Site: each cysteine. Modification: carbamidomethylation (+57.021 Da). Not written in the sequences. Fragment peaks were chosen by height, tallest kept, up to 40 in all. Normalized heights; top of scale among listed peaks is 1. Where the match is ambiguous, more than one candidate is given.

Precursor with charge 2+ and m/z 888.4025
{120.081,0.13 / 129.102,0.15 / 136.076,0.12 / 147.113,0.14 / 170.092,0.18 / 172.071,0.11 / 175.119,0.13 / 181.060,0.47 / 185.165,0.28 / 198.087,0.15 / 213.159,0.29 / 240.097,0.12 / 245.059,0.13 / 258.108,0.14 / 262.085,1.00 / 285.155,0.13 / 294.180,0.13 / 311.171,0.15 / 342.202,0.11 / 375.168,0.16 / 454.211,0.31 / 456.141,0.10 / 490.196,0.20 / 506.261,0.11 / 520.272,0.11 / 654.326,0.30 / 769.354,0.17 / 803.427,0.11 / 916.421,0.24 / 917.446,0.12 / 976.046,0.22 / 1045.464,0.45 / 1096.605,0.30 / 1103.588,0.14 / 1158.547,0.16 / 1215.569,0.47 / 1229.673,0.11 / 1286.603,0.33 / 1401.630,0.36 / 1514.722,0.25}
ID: NM[Oxidation]LDAGIEFDSLCFK
P(correct): 0.99
Modified residues: oxidation on M2 | Molecular formula: C77H118N18O26S2 | Cleavages seen: 12 of 14 | Precursor neutral mass: 1774.790 Da | Stretches of unproven order: N1-M2, S11-L12
Peak assignments:
Imm-F: 120.081
y1-H2O+: 129.102
y1+: 147.113
b2-CH4SO+: 198.087
b2-NH3+: 245.059
b2+: 262.085
y2+: 294.180
b3-CH4SO+: 311.171
b3+: 375.168
y3+: 454.211
b4+: 490.196
y5+: 654.326
y6+: 769.354
y7+: 916.421
y8+: 1045.464
y9+: 1158.547
y10+: 1215.569
y11+: 1286.603
y12+: 1401.630
y13+: 1514.722

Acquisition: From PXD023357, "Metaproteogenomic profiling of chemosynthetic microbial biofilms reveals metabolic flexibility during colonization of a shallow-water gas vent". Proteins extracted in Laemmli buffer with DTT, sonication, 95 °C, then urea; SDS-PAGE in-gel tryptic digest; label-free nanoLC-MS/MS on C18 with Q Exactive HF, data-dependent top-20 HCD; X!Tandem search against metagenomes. Sample conditions: organism: microbial mat metagenome (Epsilon- and Gammaproteobacteria); material: filamentous microbial biofilm; setting: shallow-water marine gas vent, about 3 m depth; extract: total protein, Laemmli buffer and urea, in-gel trypsin digest; method: label-free nanoLC-MS/MS, C18, Q Exactive HF, data-dependent acquisition. Proteins were digested with trypsin.